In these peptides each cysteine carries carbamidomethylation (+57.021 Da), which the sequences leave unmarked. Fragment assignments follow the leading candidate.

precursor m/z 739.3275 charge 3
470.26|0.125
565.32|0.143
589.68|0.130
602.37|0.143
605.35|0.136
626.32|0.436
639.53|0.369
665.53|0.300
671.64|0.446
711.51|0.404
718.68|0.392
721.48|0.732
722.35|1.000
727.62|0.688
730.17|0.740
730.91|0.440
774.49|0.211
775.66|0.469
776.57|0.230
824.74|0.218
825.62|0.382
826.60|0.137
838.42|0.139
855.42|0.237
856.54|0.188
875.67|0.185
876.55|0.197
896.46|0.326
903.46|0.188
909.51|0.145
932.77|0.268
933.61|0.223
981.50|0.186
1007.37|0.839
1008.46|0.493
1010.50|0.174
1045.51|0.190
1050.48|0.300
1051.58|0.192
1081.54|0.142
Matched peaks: nothing assigned
ID: no peptide assigned

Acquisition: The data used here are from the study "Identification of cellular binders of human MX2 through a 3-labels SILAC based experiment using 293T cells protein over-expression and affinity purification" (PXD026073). The sample under study is from Homo sapiens. Conditions of this sample: strain: 293T; material: cell lysate; extract: streptavidin affinity purification. Proteolytic enzyme: trypsin. The mass spectrometer was LTQ Orbitrap Velos. Fragment tolerance: 0.5 m/z.